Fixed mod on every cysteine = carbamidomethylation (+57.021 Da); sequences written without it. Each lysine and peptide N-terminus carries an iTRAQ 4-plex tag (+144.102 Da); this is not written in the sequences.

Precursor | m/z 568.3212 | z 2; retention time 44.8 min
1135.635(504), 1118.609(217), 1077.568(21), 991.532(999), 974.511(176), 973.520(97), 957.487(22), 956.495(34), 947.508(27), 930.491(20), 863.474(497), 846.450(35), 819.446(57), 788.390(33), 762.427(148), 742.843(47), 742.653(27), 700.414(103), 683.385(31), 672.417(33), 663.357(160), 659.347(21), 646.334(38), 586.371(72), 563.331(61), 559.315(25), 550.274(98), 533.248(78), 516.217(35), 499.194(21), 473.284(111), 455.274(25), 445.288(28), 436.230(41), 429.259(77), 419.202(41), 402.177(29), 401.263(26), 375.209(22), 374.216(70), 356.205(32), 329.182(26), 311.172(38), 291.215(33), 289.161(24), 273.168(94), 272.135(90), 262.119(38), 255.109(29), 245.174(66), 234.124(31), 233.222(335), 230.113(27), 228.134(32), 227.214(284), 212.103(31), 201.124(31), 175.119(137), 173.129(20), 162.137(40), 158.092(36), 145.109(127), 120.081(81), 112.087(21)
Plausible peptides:
#1 QTVLNFNR | 99%
Modified residues: only the fixed ones
Elemental formula: C47[13C]3H82N15[15N]O14
Monoisotopic mass: 1134.6267 Da
From protein: Phosphoenolpyruvate carboxylase (ppc, Q5F5A9)
Protein positions: 147-154
Measured neutral mass: 1134.628 Da
Order taken from the database: none
Annotated peaks: 112.087: immonium R-NH3 | 120.081: immonium F | 145.109: tag ion | 158.092: y1-NH3 | 175.119: y1 | 245.174: a1 | 272.135: y2-NH3 | 273.168: b1 | 289.161: y2 | 356.205: b2-H2O | 374.216: b2 | 419.202: y3-NH3 | 436.230: y3 | 445.288: a3 | 455.274: b3-H2O | 473.284: b3 | 533.248: y4-NH3 | 550.274: y4 | 559.315: prec-H2O^2 | 586.371: b4 | 646.334: y5-NH3 | 663.357: y5 | 672.417: a5 | 683.385: b5-NH3 | 700.414: b5 | 762.427: y6 | 846.450: y7-NH3 | 863.474: y7 | 1135.635: prec

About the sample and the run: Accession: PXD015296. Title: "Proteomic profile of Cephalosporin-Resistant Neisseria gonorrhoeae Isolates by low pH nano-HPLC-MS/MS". Species: Neisseria gonorrhoeae. Enzyme used for proteolysis: trypsin. Note that the instrument was Q Exactive.